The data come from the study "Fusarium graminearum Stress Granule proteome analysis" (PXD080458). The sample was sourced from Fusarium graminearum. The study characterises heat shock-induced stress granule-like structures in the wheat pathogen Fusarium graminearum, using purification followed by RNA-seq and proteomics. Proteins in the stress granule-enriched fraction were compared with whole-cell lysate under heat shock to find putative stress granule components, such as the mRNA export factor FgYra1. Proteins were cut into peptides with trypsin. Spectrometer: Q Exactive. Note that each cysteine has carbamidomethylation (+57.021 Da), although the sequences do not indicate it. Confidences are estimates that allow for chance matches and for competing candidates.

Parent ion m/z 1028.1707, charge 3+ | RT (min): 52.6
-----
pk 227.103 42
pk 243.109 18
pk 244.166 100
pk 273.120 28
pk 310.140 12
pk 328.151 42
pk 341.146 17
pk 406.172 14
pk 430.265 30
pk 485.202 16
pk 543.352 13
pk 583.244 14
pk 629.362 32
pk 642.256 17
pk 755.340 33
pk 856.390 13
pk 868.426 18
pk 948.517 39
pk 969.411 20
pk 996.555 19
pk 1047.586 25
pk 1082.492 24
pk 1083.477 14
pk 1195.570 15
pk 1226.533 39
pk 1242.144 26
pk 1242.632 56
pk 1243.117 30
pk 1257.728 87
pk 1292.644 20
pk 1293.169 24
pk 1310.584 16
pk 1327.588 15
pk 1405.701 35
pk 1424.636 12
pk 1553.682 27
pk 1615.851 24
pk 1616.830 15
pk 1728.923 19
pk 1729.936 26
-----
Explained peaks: 244.166 -> y2 +PK; 430.265 -> y4 +SV; 543.352 -> y5 +I; 948.517 -> y8 +NQY; 1047.586 -> y9 +V; 1257.728 -> y11 +PL; 629.362 -> y11++; 1728.923 -> y15; 1292.644 -> y22++; 1405.701 -> y24++ +PE; 273.120 -> b3 +SAN; 227.103 -> internal PE; 243.109 -> internal NQ; 310.140 -> internal PET-H2O; 328.151 -> internal PET; 341.146 -> internal NPE; 406.172 -> internal NQY; 642.256 -> internal PDEYH; 755.340 -> internal PDEYHI; 1729.936 -> y15 13C
Ranked matches: {"SANPETPDEYHIIDNEPLVNQYISVPK": "90%"}
Monoisotopic mass: 3081.4931 Da
Mass error: -0.9 ppm
Backbone bonds with an ion: 9 of 26
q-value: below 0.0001
Protein: Mitochondrial chaperone BCS1 (FUG_LOCUS18533, A0A4E9D1F7)
Organism: Gibberella zeae
Precursor neutral mass: 3081.490 Da
Order not fixed by the main ion series: S1-N3, P4-E5, T6-I12, I13-E16, P17-L18, N20-Y22, S24-V25, P26-K27